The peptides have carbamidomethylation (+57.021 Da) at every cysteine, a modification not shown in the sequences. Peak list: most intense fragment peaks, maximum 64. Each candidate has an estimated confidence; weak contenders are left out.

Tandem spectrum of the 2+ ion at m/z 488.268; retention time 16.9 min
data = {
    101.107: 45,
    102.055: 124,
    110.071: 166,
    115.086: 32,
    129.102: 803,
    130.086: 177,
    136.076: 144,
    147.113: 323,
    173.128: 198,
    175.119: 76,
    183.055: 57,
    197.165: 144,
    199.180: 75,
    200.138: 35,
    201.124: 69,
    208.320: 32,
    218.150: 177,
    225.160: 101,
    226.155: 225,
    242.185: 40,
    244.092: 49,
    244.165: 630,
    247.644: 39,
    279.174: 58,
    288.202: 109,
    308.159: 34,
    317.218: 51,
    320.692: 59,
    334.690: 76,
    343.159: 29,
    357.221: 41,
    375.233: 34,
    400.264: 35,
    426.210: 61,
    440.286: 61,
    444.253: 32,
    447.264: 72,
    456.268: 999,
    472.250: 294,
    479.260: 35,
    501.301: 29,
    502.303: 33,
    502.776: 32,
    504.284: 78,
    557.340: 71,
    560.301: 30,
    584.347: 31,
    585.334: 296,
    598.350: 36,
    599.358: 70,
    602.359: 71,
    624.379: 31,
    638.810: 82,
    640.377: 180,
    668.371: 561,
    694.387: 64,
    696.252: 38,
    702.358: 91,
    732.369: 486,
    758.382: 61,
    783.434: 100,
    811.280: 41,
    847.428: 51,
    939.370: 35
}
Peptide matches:
1) SIRDLM(ox)PK [toss-up]
2) TVRDLM(ox)PK [long shot]
Measured neutral mass: 974.521 Da
Annotated peaks (top candidate):
456.268  precursor-CH4SO++
129.102  y1-H2O+
244.165  y2+
668.371  b6-CH4SO+
732.369  b6+
147.113  y1+
585.334  b5+
472.250  b4+
226.155  y2-H2O+
173.128  a2+
130.086  y1-NH3+
504.284  y4+
557.340  a5+
201.124  b2+
440.286  y4-CH4SO+
758.382  y6-NH3+
101.107  imm(K)
357.221  b3+
479.260  precursor-H2O++
444.253  a4+

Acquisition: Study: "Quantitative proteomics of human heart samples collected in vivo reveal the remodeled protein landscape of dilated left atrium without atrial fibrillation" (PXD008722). Sample origin: Homo sapiens. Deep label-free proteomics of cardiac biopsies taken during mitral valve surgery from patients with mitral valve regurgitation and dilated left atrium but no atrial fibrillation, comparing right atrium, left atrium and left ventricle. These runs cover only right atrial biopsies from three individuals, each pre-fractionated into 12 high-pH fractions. Sample conditions: material: right atrium biopsy; clinical group: mitral valve regurgitation; fraction: 12. Digestion enzyme: trypsin. Mass spectrometer: Q Exactive. Fragmentation method: HCD.